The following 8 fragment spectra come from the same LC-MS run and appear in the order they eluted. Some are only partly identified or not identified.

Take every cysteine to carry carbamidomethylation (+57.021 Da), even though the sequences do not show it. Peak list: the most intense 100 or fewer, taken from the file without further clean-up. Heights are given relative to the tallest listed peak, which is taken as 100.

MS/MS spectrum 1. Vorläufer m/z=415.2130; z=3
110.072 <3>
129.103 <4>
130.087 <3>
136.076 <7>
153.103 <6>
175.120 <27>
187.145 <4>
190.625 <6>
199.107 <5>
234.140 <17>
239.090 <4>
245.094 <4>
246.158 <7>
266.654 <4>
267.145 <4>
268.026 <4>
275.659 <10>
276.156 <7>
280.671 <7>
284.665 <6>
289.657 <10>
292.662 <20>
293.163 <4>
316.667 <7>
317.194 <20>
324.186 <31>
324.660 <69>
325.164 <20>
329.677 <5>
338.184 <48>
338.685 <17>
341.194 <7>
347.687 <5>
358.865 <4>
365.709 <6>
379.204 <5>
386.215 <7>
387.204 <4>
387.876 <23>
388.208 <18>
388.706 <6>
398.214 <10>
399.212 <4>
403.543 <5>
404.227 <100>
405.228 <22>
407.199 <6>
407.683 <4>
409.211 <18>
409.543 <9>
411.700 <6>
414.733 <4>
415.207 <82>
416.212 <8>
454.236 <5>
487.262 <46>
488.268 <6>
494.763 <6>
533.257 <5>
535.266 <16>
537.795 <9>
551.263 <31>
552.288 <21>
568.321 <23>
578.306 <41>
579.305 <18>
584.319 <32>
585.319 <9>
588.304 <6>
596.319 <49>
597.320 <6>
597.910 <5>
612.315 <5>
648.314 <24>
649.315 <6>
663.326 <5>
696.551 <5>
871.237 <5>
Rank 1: SPRGPTPM[Oxidation]SAAR
Posterior probability: 99%
Backbone bonds with an ion: 8 of 11
Taxon: Homo sapiens
Order taken from the database: S1-R3, P5-T6
Explained peaks: [(175.120, "y1"), (246.158, "y2"), (317.194, "y3"), (404.227, "y4"), (551.263, "y5"), (648.314, "y6"), (324.660, "y6^2"), (341.194, "b3"), (398.214, "b4"), (596.319, "b6"), (535.266, "b11^2"), (386.215, "y4-18"), (387.204, "y4-17"), (487.262, "y5-64"), (533.257, "y5-18"), (584.319, "y6-64"), (292.662, "y6-64^2"), (578.306, "b6-18"), (289.657, "b6-18^2"), (338.184, "b7-18^2"), (411.700, "b8-18^2"), (568.321, "a6"), (409.211, "prec-18^3"), (199.107, "internal-PT"), (245.094, "internal-PM[Oxidation]"), (293.163, "y6-64^2 13C"), (325.164, "y6^2 13C"), (338.685, "b7-18^2 13C"), (405.228, "y4 13C"), (409.543, "prec-18^3 13C"), (488.268, "y5-64 13C"), (579.305, "b6-18 13C"), (585.319, "y6-64 13C"), (597.320, "b6 13C"), (649.315, "y6 13C")]

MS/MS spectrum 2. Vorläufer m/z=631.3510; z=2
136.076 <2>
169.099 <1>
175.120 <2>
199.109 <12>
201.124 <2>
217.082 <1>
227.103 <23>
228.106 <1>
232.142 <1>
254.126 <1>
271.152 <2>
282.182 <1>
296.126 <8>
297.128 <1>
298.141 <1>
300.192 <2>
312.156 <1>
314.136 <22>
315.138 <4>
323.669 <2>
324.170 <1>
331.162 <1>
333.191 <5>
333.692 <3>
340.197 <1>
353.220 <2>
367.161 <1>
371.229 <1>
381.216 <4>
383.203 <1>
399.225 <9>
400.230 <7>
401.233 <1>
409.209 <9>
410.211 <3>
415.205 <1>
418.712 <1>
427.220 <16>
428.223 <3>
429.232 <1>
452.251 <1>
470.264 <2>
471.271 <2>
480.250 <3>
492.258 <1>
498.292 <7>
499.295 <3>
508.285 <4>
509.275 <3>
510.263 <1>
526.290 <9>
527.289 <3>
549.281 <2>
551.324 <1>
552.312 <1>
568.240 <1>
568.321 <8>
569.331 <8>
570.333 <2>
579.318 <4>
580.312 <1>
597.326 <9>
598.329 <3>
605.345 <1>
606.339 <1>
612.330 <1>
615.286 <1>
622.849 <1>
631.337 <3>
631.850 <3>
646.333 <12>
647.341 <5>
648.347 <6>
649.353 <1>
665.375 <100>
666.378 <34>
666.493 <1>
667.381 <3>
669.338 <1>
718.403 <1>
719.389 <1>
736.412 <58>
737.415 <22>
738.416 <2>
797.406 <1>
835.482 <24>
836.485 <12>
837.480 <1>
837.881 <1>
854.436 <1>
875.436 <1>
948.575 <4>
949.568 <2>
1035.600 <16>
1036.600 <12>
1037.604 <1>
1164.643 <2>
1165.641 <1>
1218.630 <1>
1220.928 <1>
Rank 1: PESLVAPPAPAGR
Posterior probability: 99%
Backbone bonds with an ion: 9 of 12
Taxon: Homo sapiens
Order taken from the database: P8-A11
Explained peaks: [(175.120, "y1"), (232.142, "y2"), (568.321, "y6"), (665.375, "y7"), (333.191, "y7^2"), (736.412, "y8"), (835.482, "y9"), (948.575, "y10"), (1035.600, "y11"), (1164.643, "y12"), (227.103, "b2"), (314.136, "b3"), (427.220, "b4"), (526.290, "b5"), (597.326, "b6"), (383.203, "y4-17"), (648.347, "y7-17"), (719.389, "y8-17"), (296.126, "b3-18"), (409.209, "b4-18"), (579.318, "b6-18"), (199.109, "a2"), (399.225, "a4"), (498.292, "a5"), (569.331, "a6"), (169.099, "internal-AP"), (201.124, "internal-SL"), (217.082, "internal-ES"), (282.182, "internal-SLV-18"), (300.192, "internal-SLV"), (371.229, "internal-SLVA"), (228.106, "b2 13C"), (297.128, "b3-18 13C"), (315.138, "b3 13C"), (333.692, "y7^2 13C"), (410.211, "b4-18 13C"), (428.223, "b4 13C"), (499.295, "a5 13C"), (527.289, "b5 13C"), (570.333, "a6 13C"), (598.329, "b6 13C"), (649.353, "y7-17 13C"), (666.378, "y7 13C"), (667.381, "y7 13C2"), (737.415, "y8 13C"), (738.416, "y8 13C2"), (836.485, "y9 13C"), (1036.600, "y11 13C"), (1037.604, "y11 13C2"), (1165.641, "y12 13C")]

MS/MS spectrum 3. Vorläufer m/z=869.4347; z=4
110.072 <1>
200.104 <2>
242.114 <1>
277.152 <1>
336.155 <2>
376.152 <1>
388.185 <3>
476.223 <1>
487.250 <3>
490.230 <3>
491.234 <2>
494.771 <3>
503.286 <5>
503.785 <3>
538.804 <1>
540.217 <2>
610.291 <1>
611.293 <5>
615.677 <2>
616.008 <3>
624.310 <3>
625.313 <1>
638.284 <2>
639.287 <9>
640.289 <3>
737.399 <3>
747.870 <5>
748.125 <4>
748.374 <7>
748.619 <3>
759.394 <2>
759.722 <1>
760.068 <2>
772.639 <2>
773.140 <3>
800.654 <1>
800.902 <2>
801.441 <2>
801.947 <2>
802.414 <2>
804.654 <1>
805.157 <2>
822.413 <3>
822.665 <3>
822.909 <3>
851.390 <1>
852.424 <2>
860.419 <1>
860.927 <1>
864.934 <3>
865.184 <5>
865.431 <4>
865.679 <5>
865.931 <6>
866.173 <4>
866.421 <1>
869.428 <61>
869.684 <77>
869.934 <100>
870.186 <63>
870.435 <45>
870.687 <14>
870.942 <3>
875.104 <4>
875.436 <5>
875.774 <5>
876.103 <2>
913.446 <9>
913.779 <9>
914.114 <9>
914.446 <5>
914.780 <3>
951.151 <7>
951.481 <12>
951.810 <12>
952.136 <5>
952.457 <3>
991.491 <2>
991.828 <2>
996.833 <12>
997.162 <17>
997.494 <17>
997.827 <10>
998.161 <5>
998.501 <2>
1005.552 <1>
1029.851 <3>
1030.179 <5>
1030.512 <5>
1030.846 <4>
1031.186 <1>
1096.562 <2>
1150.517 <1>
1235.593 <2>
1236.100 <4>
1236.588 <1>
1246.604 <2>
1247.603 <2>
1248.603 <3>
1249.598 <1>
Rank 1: STAQVHLDSMESNTESRPESLVAPPAPAGRSPR
Posterior probability: 99%
Backbone bonds with an ion: 14 of 32
Taxon: Homo sapiens
Order taken from the database: S1-T2, S9-M10, S12-E15, S16-R17, P18-L21, P24-R33
Explained peaks: [(1005.552, "y10"), (503.286, "y10^2"), (538.804, "y11^2"), (801.441, "y16^2"), (615.677, "y18^3"), (759.394, "y22^3"), (802.414, "y23^3"), (875.104, "y25^3"), (913.446, "y26^3"), (951.151, "y27^3"), (996.833, "y28^3"), (1029.851, "y29^3"), (804.654, "y30^4"), (822.413, "y31^4"), (388.185, "b4"), (487.250, "b5"), (624.310, "b6"), (737.399, "b7"), (852.424, "b8"), (1150.517, "b21^2"), (1235.593, "b23^2"), (494.771, "y10-17^2"), (242.114, "b3-18"), (864.934, "prec-18^4"), (865.184, "prec-17^4"), (869.428, "prec^4"), (200.104, "internal-AQ"), (110.072, "H immonium"), (503.785, "y10^2 13C"), (616.008, "y18^3 13C"), (625.313, "b6 13C"), (759.722, "y22^3 13C"), (801.947, "y16^2 13C"), (822.665, "y31^4 13C"), (822.909, "y31^4 13C2"), (865.431, "prec-17^4 13C"), (865.679, "prec-17^4 13C2"), (865.931, "prec-17^4 13C3"), (869.684, "prec^4 13C"), (869.934, "prec^4 13C2"), (870.186, "prec^4 13C3"), (875.436, "y25^3 13C"), (875.774, "y25^3 13C2"), (876.103, "y25^3 13C3"), (913.779, "y26^3 13C"), (914.114, "y26^3 13C2"), (914.446, "y26^3 13C3"), (951.481, "y27^3 13C"), (951.810, "y27^3 13C2"), (952.136, "y27^3 13C3"), (997.162, "y28^3 13C"), (997.494, "y28^3 13C2"), (997.827, "y28^3 13C3"), (1030.179, "y29^3 13C"), (1030.512, "y29^3 13C2"), (1030.846, "y29^3 13C3"), (1236.100, "b23^2 13C")]

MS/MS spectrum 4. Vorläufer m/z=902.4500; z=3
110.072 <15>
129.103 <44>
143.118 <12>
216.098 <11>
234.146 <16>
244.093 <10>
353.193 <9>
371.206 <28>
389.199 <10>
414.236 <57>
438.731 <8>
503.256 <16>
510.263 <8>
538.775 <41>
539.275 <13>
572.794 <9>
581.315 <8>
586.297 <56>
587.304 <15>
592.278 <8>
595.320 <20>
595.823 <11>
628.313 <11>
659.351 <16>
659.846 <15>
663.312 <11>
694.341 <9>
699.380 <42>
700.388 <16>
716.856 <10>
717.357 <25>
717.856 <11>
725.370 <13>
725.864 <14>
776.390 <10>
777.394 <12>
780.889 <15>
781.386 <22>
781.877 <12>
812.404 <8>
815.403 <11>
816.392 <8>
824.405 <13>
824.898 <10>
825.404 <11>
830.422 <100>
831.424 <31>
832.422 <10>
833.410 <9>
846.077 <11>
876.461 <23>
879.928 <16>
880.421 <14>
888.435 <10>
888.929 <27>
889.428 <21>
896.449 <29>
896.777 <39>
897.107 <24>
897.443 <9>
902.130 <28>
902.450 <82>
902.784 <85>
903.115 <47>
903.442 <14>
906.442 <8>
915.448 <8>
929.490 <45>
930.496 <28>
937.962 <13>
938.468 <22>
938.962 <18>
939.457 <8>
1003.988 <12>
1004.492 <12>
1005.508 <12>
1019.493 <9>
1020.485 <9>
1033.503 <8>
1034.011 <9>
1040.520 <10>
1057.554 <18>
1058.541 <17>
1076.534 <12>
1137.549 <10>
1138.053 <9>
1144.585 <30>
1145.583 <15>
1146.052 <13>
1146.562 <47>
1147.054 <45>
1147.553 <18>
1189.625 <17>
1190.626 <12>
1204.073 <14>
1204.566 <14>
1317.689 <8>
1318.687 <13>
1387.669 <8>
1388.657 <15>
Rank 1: GLKDPEHVEALQDQ[Deamidated]SQVMLSQHSK
Posterior probability: 90%
Lower-ranked matches: GLKDPEHVEALQDQSQ[Deamidated]VMLSQHSK [5%]
The doubt is over which residue is modified.
Backbone bonds with an ion: 18 of 23
Taxon: Homo sapiens
Order taken from the database: G1-K3, P5-E6, S20-Q21, S23-K24
Explained peaks, taking the likeliest candidate: [(234.146, "y2"), (371.206, "y3"), (586.297, "y5"), (699.380, "y6"), (830.422, "y7"), (929.490, "y8"), (1057.554, "y9"), (1144.585, "y10"), (572.794, "y10^2"), (1388.657, "y12"), (815.403, "y14^2"), (915.448, "y16^2"), (1033.503, "y18^2"), (1146.562, "y20^2"), (1204.073, "y21^2"), (414.236, "b4"), (777.394, "b7"), (389.199, "b7^2"), (876.461, "b8"), (438.731, "b8^2"), (1005.508, "b9"), (503.256, "b9^2"), (1076.534, "b10"), (538.775, "b10^2"), (1189.625, "b11"), (595.320, "b11^2"), (1317.689, "b12"), (659.351, "b12^2"), (716.856, "b13^2"), (781.386, "b14^2"), (888.929, "b16^2"), (938.468, "b17^2"), (1003.988, "b18^2"), (129.103, "y1-18"), (353.193, "y3-18"), (812.404, "y7-18"), (1040.520, "y9-17"), (628.313, "y11-18^2"), (906.442, "y16-18^2"), (1137.549, "y20-18^2"), (1058.541, "b10-18"), (816.392, "b15-17^2"), (879.928, "b16-18^2"), (143.118, "a2"), (896.449, "prec-18^3"), (902.450, "prec^3"), (216.098, "internal-SQ"), (244.093, "internal-QD"), (592.278, "internal-PEHVE"), (663.312, "internal-PEHVEA"), (110.072, "H immonium"), (539.275, "b10^2 13C"), (587.304, "y5 13C"), (595.823, "b11^2 13C"), (700.388, "y6 13C"), (831.424, "y7 13C"), (832.422, "y7 13C2"), (889.428, "b16^2 13C"), (896.777, "prec-18^3 13C"), (897.107, "prec-18^3 13C2"), (897.443, "prec-18^3 13C3"), (902.784, "prec^3 13C"), (903.115, "prec^3 13C2"), (903.442, "prec^3 13C3"), (930.496, "y8 13C"), (938.962, "b17^2 13C"), (939.457, "b17^2 13C2"), (1004.492, "b18^2 13C"), (1034.011, "y18^2 13C"), (1138.053, "y20-18^2 13C"), (1145.583, "y10 13C"), (1147.054, "y20^2 13C"), (1147.553, "y20^2 13C2"), (1190.626, "b11 13C"), (1204.566, "y21^2 13C"), (1318.687, "b12 13C")]

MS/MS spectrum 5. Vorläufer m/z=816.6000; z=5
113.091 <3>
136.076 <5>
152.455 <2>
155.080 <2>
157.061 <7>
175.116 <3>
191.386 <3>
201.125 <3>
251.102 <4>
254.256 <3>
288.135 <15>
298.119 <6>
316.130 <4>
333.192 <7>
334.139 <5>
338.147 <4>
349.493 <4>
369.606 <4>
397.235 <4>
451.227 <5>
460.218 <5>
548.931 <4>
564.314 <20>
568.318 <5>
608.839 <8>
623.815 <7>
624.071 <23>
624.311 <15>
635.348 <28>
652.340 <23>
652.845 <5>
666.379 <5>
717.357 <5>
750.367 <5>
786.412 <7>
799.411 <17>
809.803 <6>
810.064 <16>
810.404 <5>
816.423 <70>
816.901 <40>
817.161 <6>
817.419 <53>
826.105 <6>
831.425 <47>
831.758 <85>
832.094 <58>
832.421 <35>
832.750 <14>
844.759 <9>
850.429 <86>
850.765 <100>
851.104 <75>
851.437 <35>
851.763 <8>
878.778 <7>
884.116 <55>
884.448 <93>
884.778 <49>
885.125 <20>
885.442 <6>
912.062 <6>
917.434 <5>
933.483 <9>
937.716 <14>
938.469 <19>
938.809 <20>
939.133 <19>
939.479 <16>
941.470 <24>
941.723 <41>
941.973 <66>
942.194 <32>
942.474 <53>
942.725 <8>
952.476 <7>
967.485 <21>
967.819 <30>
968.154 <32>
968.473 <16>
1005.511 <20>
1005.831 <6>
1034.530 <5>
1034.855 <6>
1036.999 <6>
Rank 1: EWPQTHQASISYTGPTERPPN[Deamidated]EPEETPVQRPSLYR
Posterior probability: 75%
Explained peaks: [(175.116, "y1"), (635.348, "y5"), (608.839, "y10^2"), (786.412, "y13^2"), (1005.511, "y17^2"), (799.411, "y20^3"), (831.758, "y21^3"), (1034.530, "y27^3"), (316.130, "b2"), (298.119, "b2-18"), (288.135, "a2"), (136.076, "Y immonium"), (832.094, "y21^3 13C"), (832.421, "y21^3 13C2"), (832.750, "y21^3 13C3"), (1034.855, "y27^3 13C")]

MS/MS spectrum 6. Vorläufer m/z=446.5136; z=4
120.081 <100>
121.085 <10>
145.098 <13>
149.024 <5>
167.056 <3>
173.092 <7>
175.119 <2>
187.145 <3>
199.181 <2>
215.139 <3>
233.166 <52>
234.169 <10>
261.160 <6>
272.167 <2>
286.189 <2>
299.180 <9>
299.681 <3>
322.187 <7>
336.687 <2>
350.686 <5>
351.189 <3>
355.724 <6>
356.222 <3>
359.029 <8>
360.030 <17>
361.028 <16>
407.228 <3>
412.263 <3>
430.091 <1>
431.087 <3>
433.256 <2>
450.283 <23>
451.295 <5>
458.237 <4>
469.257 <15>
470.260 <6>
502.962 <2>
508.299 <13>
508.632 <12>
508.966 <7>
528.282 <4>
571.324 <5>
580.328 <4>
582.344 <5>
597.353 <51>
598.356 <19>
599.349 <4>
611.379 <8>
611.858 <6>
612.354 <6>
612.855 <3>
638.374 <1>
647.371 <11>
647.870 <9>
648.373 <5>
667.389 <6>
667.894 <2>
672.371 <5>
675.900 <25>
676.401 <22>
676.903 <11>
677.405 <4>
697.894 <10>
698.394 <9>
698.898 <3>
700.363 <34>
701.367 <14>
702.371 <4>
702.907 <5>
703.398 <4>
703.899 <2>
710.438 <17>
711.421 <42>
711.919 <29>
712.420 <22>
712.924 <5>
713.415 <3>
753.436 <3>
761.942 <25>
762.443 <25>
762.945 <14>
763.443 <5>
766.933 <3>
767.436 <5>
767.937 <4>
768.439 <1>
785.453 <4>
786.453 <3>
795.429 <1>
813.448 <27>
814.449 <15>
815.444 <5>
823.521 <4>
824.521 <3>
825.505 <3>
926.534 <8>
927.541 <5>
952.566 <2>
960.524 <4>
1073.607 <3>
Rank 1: FITAERIELLFFRK
Posterior probability: 99%
Backbone bonds with an ion: 9 of 13
Taxon: Homo sapiens
Order taken from the database: F1-I2, R6-I7, F12-K14
Explained peaks: [(450.283, "y3"), (597.353, "y4"), (299.180, "y4^2"), (710.438, "y5"), (355.724, "y5^2"), (823.521, "y6"), (412.263, "y6^2"), (952.566, "y7"), (611.379, "y9^2"), (675.900, "y10^2"), (711.421, "y11^2"), (761.942, "y12^2"), (508.299, "y12^3"), (261.160, "b2"), (960.524, "b8"), (1073.607, "b9"), (667.389, "b11^2"), (286.189, "y2-17"), (433.256, "y3-17"), (580.328, "y4-17"), (702.907, "y11-17^2"), (753.436, "y12-17^2"), (233.166, "a2"), (145.098, "internal-TA-28"), (173.092, "internal-TA"), (187.145, "internal-IT-28"), (215.139, "internal-IT"), (356.222, "internal-IEL"), (458.237, "internal-TAER"), (528.282, "internal-ERIE"), (120.081, "F immonium"), (121.085, "F immonium 13C"), (234.169, "a2 13C"), (299.681, "y4^2 13C"), (508.632, "y12^3 13C"), (508.966, "y12^3 13C2"), (598.356, "y4 13C"), (667.894, "b11^2 13C"), (676.401, "y10^2 13C"), (676.903, "y10^2 13C2"), (677.405, "y10^2 13C3"), (711.919, "y11^2 13C"), (712.420, "y11^2 13C2"), (712.924, "y11^2 13C3"), (762.443, "y12^2 13C"), (762.945, "y12^2 13C2"), (763.443, "y12^2 13C3"), (824.521, "y6 13C")]

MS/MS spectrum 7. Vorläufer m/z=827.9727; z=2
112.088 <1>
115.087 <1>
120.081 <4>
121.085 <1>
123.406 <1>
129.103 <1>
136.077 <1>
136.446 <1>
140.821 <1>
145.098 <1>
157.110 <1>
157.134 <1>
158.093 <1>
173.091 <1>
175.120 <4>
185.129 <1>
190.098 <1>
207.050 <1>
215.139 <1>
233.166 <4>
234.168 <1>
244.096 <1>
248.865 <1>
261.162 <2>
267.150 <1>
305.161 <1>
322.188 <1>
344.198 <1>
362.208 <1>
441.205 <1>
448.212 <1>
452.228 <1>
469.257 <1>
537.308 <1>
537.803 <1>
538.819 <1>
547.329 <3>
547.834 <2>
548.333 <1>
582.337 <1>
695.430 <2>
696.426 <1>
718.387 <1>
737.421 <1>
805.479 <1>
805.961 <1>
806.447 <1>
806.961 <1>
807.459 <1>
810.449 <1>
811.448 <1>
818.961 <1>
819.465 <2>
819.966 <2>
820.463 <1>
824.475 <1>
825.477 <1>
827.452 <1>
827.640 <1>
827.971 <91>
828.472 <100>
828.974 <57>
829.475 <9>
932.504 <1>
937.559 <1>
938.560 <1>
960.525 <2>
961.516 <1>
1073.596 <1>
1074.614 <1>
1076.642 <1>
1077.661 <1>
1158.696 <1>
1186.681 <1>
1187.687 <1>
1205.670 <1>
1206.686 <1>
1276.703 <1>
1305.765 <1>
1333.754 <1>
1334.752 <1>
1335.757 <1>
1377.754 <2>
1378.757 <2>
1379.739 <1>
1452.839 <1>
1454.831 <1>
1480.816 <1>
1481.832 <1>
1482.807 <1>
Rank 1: FITAERIELLFFR
Posterior probability: 99%
Backbone bonds with an ion: 10 of 12
Taxon: Homo sapiens
Order taken from the database: F1-I2, A4-E5
Explained peaks: [(175.120, "y1"), (322.188, "y2"), (469.257, "y3"), (582.337, "y4"), (695.430, "y5"), (824.475, "y6"), (937.559, "y7"), (547.329, "y8^2"), (261.162, "b2"), (362.208, "b3"), (718.387, "b6"), (960.525, "b8"), (1073.596, "b9"), (537.308, "b9^2"), (1186.681, "b10"), (1333.754, "b11"), (1480.816, "b12"), (157.110, "y1-18"), (158.093, "y1-17"), (305.161, "y2-17"), (452.228, "y3-17"), (806.447, "y6-18"), (1076.642, "y8-17"), (538.819, "y8-17^2"), (1205.670, "y9-17"), (1276.703, "y10-17"), (1377.754, "y11-17"), (344.198, "b3-18"), (233.166, "a2"), (1158.696, "a10"), (1305.765, "a11"), (1452.839, "a12"), (818.961, "prec-18^2"), (819.465, "prec-17^2"), (827.971, "prec^2"), (145.098, "internal-TA-28"), (173.091, "internal-TA"), (215.139, "internal-IT"), (112.088, "R-17 immonium"), (120.081, "F immonium"), (121.085, "F immonium 13C"), (234.168, "a2 13C"), (547.834, "y8^2 13C"), (548.333, "y8^2 13C2"), (819.966, "prec-17^2 13C"), (820.463, "prec-17^2 13C2"), (825.477, "y6 13C"), (828.472, "prec^2 13C"), (828.974, "prec^2 13C2"), (829.475, "prec^2 13C3"), (938.560, "y7 13C"), (1187.687, "b10 13C"), (1334.752, "b11 13C"), (1335.757, "b11 13C2"), (1378.757, "y11-17 13C")]

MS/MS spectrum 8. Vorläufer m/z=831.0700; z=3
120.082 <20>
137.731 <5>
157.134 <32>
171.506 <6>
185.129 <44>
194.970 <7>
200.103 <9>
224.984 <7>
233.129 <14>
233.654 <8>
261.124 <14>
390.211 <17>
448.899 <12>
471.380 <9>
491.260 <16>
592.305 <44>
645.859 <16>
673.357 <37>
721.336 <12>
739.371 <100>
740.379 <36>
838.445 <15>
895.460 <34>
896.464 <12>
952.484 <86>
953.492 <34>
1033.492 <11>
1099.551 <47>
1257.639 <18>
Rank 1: ALEPYVTEMAQGTFGGVFTTAGSR with an M+1 precursor
Posterior probability: 55%
Lower-ranked matches: ALEPYVTEMAQ[Deamidated]GTFGGVFTTAGSR [30%]
Either deamidation, or the instrument picked a heavier isotope.
Taxon: Homo sapiens
Explained peaks, taking the likeliest candidate: [(390.211, "y4"), (491.260, "y5"), (592.305, "y6"), (739.371, "y7"), (838.445, "y8"), (895.460, "y9"), (952.484, "y10"), (1099.551, "y11"), (1257.639, "y13"), (185.129, "b2"), (673.357, "b6"), (157.134, "a2"), (200.103, "internal-AQ"), (233.129, "internal-PY-28"), (261.124, "internal-PY"), (120.082, "F immonium"), (740.379, "y7 13C"), (896.464, "y9 13C"), (953.492, "y10 13C")]

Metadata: Sampled organism(s): Homo sapiens. The protease here was trypsin. How were the ions fragmented? By HCD.